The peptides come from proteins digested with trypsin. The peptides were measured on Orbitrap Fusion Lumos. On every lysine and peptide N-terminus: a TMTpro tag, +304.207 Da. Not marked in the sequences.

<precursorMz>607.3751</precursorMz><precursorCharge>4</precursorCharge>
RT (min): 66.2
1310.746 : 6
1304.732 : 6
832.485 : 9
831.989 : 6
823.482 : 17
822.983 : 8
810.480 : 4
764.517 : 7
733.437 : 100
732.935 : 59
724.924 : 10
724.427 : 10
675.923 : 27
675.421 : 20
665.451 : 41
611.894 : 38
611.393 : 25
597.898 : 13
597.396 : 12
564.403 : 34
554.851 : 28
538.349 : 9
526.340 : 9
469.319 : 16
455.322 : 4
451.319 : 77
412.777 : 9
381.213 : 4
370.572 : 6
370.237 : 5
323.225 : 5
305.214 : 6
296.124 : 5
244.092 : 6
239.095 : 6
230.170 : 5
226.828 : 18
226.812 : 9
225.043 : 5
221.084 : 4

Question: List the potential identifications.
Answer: SKINGLQDPTVTLK
Conf.: 99%
Next best: nothing close

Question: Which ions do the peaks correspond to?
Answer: int. QD = 244.092; intact tag = 305.214; b2^2 = 412.777; y1 = 451.319; b3^2 = 469.319; b4^2 = 526.340; b5^2 = 554.851; y2 = 564.403; b6^2 = 611.393; b6^2 M+1 = 611.894; y3 = 665.451; b7^2 = 675.421; b7^2 M+1 = 675.923; b8-NH3^2 = 724.427; b8-NH3^2 M+1 = 724.924; b8^2 = 732.935; b8^2 M+1 = 733.437; y4 = 764.517; b10-H2O^2 = 822.983; b10^2 = 831.989; b10^2 M+1 = 832.485